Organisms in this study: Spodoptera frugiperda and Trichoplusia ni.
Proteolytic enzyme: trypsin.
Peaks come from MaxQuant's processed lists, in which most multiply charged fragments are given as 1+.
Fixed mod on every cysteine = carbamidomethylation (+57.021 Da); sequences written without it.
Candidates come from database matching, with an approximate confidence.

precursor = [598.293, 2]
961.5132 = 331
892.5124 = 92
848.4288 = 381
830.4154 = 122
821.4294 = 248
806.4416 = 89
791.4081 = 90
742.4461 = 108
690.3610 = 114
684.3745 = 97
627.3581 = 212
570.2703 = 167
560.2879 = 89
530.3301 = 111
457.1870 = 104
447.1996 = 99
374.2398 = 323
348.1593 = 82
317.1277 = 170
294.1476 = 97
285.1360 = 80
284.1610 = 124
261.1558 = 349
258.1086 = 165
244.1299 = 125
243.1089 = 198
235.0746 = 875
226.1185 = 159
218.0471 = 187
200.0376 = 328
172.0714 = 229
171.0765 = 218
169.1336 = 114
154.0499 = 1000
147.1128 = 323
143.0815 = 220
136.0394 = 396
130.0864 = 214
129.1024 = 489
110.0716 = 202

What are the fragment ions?
* 147.1128 = y1 +K
* 261.1558 = y2 +N
* 374.2398 = y3 +L
* 530.3301 = y5 +GV
* 690.3610 = y6 +C
* 791.4081 = y7 +T
* 848.4288 = y8 +G
* 961.5132 = y9 +L
* 235.0746 = b2 +SM[Oxidation]
* 348.1593 = b3 +L
* 129.1024 = y1-H2O
* 130.0864 = y1-NH3
* 244.1299 = y2-NH3
* 830.4154 = y8-H2O
* 171.0765 = b2-CH4SO
* 284.1610 = b3-CH4SO
* 317.1277 = CGV internal

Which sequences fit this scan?
#1 SM[Oxidation]LGTCGVLNK | confident, 99%

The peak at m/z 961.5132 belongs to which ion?
It is y9 at m/z 961.5132: the last 9 residues (LGTCGVLNK), charge 1+.